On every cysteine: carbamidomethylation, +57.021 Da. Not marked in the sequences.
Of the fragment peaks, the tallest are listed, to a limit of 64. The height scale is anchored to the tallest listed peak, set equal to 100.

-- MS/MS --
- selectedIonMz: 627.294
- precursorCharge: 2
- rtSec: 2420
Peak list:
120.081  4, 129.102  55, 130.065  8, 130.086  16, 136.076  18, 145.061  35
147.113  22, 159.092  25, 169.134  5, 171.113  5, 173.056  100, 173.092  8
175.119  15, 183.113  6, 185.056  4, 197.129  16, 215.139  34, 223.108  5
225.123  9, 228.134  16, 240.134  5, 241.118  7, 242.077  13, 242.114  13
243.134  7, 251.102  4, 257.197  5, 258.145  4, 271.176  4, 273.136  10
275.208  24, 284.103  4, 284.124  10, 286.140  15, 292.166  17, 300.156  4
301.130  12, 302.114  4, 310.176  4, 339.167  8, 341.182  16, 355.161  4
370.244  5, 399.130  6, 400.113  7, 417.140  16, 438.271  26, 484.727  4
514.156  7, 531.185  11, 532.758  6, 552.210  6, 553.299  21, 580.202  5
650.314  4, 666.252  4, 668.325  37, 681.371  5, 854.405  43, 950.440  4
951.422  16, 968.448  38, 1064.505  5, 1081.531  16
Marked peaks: y1 = 147.113 | y2 = 275.208 | y3 = 438.271 | y4 = 553.299 | y5 = 668.325 | y6 = 854.405 | y7 = 968.448 | y7^2+ = 484.727 | y8 = 1081.531 | b1 = 173.056 | b2 = 286.140 | y1-H2O = 129.102 | y1-NH3 = 130.086 | y2-H2O = 257.197 | y5-H2O = 650.314 | y7-H2O = 950.440 | y7-NH3 = 951.422 | y8-NH3 = 1064.505 | y8-NH3^2+ = 532.758 | a1 = 145.061 | a2 = 258.145 | int. LN = 228.134 | int. NW-CO = 273.136 | int. YK = 292.166 | int. NW = 301.130 | int. WD = 302.114 | int. WDD = 417.140 | int. NWDD = 531.185 | int. WDDY = 580.202 | immonium Y = 136.076 | immonium W = 159.092
ID: [+43.0058]-ELNWDDYKK (confidence 0.99)
Molecular formula: C56H80N14O19 | Protein match: Glycerol-3-phosphate dehydrogenase, mitochondrial (GPD2, P43304) | Species: Homo sapiens | Observed mass: 1252.573 Da | Order not shown by the fragments: none

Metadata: The sample was obtained from Homo sapiens. Recorded for this sample: clinical group: histologically normal; time: adult; material: monocytes; extract: basic reversed-phase peptide fractionation; method: basic reversed-phase fractionation, LTQ Orbitrap Elite; fraction: 23. Proteins were cut into peptides with trypsin. Dissociation method: HCD.